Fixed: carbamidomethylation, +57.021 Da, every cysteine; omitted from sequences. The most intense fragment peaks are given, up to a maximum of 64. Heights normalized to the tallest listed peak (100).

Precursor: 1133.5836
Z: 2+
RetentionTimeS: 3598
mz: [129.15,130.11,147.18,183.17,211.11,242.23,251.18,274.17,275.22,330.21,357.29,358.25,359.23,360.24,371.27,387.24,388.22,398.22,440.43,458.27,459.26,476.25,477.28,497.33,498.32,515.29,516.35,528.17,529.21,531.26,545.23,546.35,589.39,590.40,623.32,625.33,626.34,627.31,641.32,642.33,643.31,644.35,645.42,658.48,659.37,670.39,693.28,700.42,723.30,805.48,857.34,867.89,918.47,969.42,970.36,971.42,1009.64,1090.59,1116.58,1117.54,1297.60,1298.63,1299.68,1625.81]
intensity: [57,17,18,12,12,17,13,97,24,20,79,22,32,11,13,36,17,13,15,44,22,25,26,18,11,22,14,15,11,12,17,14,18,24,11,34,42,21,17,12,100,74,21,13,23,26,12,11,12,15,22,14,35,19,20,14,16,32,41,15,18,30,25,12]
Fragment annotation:
- y1-H2O, 129.15
- y1, 147.18
- y2-H2O, 242.23
- b3, 274.17
- y3, 357.29
- y3 13C, 358.25
- a4, 359.23
- b4, 387.24
- y4, 458.27
- b5-H2O, 497.33
- b5, 515.29
- b6-H2O, 625.33
- b6-NH3, 626.34
- b6-NH3 13C, 627.31
- b6, 643.31
- b7-NH3, 723.30
- b9, 969.42
- y12, 1297.60
Proposed peptide: TGDLKQPNDPGEITNEVTPIK (confidence 90%)
Molecular formula: C97H160N26O36
Precursor error: +1.7 ppm
Explained intensity: 44%
Cleavages seen: 8 of 20
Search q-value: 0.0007
Measured neutral mass: 2265.153 Da

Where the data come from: Sampled organism(s): Salmonella phage SPN3US. The sample: material: cells; medium: M9CA medium with glucose. Digestion of the proteins employed trypsin. These spectra were measured on Orbitrap Fusion Lumos. The fragment scans are low resolution (about ±0.5 m/z).